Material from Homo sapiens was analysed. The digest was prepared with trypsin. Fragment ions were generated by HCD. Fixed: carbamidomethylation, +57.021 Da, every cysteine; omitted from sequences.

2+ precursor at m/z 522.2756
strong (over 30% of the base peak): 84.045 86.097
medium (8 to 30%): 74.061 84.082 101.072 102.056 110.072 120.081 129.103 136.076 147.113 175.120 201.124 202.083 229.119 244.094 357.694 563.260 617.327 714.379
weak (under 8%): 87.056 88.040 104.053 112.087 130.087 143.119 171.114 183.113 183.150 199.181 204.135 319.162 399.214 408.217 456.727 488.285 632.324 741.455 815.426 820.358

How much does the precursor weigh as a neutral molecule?
Computed: 1042.537 Da. Method: (m/z − 1.00728) × 2.

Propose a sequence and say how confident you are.
LDTPEEIAR [0.90]

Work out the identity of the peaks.
86.097 → immonium L/I
84.045 → immonium E-H2O
714.379 → y6
357.694 → y6^2
102.056 → immonium E
229.119 → b2
175.120 → y1
201.124 → a2
74.061 → immonium T
617.327 → y5
815.426 → y7
399.214 → y7-H2O^2
488.285 → y4
88.040 → immonium D
408.217 → y7^2
456.727 → y8-H2O^2
112.087 → immonium R-NH3